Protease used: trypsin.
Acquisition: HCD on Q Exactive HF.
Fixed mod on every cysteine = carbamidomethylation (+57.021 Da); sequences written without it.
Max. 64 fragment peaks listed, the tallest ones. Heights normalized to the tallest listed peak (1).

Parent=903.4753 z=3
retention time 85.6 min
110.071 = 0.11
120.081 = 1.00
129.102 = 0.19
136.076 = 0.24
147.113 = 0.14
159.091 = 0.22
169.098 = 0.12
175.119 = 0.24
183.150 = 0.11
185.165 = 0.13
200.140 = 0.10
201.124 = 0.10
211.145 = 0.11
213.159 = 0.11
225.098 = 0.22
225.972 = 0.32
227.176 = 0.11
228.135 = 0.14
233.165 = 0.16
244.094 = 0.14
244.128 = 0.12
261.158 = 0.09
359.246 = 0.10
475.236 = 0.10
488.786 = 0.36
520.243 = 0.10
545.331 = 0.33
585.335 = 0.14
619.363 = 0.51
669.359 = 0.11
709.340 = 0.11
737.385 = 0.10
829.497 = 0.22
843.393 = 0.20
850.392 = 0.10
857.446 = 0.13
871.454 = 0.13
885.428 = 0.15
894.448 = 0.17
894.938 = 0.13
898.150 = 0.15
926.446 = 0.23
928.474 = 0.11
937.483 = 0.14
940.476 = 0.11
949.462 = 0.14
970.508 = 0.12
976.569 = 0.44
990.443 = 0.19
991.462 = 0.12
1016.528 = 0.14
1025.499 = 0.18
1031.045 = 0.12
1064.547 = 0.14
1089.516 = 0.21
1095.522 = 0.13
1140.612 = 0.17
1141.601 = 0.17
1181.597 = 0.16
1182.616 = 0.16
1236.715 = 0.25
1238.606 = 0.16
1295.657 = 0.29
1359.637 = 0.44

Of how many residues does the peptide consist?
The peptide is 25 residues long.

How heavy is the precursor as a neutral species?
It is 2707.404 Da, since (m/z − 1.00728) × 3 gives that value.

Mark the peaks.
175.119	y1
359.246	y3
843.393	y7
990.443	y8
1089.516	y9
1359.637	y13
940.476	y17^2+
225.098	b2
619.363	b6
829.497	b8
976.569	b9
488.786	b9^2+
545.331	b10^2+
1236.715	b11
926.446	y8-CH4SO
1181.597	y11-CH4SO
169.098	internal-PA
183.150	internal-IP-CO
211.145	internal-IP
227.176	internal-LI
228.135	internal-IGG
110.071	imm. H
120.081	imm. F
136.076	imm. Y

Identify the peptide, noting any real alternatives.
SHPALIPLFIFIGGGVVM[Oxidation]SM[Oxidation]SYLAR (90%)

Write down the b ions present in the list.
b2, b6, b8, b9, b10 and b11.